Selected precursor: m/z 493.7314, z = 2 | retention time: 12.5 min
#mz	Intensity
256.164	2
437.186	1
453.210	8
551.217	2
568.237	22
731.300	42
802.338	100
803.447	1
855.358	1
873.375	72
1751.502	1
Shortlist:
* IAAYDYDR (0.99)
Molecular formula: C44H63N11O15; Matched intensity: 98%; Bonds covered: 5 of 7; Neutral mass: 985.448 Da; Peptide ends: one end was not made by the enzyme; Order not fixed by the main ion series: Y6-R8
Explained peaks: 256.164 is b3, 453.210 is y3, 568.237 is y4, 731.300 is y5, 802.338 is y6, 855.358 is y7-H2O, 873.375 is y7

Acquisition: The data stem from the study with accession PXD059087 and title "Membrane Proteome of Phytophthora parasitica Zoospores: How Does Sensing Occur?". Taxonomy: Phytophthora nicotianae. Experimental condition: material: zoospore cell body membrane fraction; time: zoospore stage; medium: V8 liquid medium, then 2% water agar for 7 days, zoospores released in water; extract: membrane-enriched (Mem-PER), SDS-PAGE gel band in-gel tryptic digest. The peptides come from proteins digested with trypsin. The measurements were made on timsTOF Pro.